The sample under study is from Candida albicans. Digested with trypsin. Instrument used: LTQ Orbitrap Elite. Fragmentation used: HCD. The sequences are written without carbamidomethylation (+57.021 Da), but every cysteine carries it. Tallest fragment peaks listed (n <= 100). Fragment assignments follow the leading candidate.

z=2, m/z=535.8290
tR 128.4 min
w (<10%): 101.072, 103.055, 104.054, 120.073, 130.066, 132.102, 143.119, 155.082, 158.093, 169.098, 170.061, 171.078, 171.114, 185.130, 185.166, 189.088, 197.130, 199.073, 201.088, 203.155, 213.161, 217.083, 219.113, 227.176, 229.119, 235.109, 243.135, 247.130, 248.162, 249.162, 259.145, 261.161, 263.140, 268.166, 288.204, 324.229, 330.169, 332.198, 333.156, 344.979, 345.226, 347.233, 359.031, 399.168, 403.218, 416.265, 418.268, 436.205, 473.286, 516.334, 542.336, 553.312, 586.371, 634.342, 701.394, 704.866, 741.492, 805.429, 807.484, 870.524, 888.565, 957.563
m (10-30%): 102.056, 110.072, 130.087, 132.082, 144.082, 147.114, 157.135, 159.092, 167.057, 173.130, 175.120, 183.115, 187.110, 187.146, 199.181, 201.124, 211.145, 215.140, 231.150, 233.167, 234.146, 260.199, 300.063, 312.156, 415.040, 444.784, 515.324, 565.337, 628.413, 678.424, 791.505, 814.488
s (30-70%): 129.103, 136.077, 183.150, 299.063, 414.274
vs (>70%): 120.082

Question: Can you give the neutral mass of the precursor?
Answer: 1069.643 Da, which is the difference m/z − 1.00728 multiplied by 2.

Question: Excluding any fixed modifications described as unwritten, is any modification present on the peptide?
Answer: Modifications to report: none.

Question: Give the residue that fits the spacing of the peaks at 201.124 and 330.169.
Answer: The step is 129.045; glutamate (E) has residue mass 129.043 and matches it.

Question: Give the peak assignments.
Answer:
147.114: y1 +K
260.199: y2 +L
414.274: y4 +PG
515.324: y5 +T
628.413: y6 +L
741.492: y7 +L
957.563: y9 +SE
201.124: b2 +LS
330.169: b3 +E
129.103: y1-H2O
130.087: y1-NH3
249.162: y5-H2O²⁺
183.115: b2-H2O
312.156: b3-H2O
173.130: a2
102.056: imm(E)

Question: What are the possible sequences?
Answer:
1. LSELLTPGLK [near certain, 99%]

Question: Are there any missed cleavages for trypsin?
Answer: There are none.